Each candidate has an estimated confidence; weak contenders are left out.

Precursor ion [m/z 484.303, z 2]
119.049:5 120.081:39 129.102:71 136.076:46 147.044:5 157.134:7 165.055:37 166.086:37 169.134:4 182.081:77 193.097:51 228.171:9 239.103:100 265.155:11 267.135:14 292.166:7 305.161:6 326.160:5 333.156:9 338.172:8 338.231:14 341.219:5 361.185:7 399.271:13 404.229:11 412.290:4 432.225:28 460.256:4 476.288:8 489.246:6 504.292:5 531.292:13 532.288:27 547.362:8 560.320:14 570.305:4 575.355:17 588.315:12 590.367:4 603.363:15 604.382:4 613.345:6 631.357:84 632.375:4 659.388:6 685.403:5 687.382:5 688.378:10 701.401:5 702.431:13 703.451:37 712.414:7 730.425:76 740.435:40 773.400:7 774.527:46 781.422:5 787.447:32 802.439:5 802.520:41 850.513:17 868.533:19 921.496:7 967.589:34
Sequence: VKYKAIVF 0.99
Elemental formula: C49H78N10O10
Calculated monoisotopic mass: 966.5902 Da
Explained intensity: 27%
Protein match: DNA-directed RNA polymerase II subunit RPB7 (POLR2G, P62487)
Protein positions: 70-77
Species: Homo sapiens
Order taken from the database: Y3-A5
Ions assigned: immonium F = 120.081 | immonium Y = 136.076 | y1 = 166.086 | b2 = 228.171 | y2 = 265.155 | internal-KAIV = 412.290 | internal-YKAI = 476.288 | b5 = 590.367 | b6 = 703.451 | y6 = 740.435 | a7 = 774.527 | b7 = 802.520 | y7 = 868.533

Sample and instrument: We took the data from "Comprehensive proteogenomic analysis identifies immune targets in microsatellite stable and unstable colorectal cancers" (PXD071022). The sample material stems from Homo sapiens. Conditions of this sample: material: primary tumor tissue (colon); clinical group: colorectal adenocarcinoma; extract: HLA class I peptides (W6/32 immunoprecipitation). Which protease was used? None; the peptides were measured undigested. The experiment used Orbitrap Ascend as its mass spectrometer.